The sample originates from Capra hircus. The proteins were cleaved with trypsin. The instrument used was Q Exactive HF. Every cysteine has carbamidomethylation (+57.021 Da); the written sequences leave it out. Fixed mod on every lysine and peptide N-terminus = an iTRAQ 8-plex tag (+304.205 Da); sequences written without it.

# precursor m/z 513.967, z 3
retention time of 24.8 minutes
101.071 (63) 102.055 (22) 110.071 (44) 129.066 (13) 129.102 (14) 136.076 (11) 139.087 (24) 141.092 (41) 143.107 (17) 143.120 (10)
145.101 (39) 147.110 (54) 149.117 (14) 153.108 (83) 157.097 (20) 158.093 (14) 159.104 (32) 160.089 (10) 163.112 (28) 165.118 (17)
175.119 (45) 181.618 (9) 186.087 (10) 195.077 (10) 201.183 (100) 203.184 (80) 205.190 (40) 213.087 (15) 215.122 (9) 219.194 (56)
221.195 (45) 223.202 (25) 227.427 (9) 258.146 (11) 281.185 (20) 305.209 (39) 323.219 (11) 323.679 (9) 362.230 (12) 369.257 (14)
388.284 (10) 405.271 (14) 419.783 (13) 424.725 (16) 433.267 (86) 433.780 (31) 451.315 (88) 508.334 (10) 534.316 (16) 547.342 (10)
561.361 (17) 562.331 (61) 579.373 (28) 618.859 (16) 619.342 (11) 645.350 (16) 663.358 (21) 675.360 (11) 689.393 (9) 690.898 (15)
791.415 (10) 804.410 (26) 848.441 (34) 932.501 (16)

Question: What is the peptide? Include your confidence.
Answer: QETQGLQK (confidence 98%)

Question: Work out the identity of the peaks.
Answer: y1 451.315, b1 433.267, immonium Q 101.071, tag ion 305.209, b5 848.441, y2 579.373, immonium E 102.055, b3 663.358, y2-H2O 561.361, b3-H2O 645.350, a2 534.316, a1 405.271, b4 791.415

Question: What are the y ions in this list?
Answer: y1 and y2.

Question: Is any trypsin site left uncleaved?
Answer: The peptide contains none.

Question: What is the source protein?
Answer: Structural maintenance of chromosomes protein (SMC4, A0A452F7D5), residues 469 to 476 (shared; other genes: 1).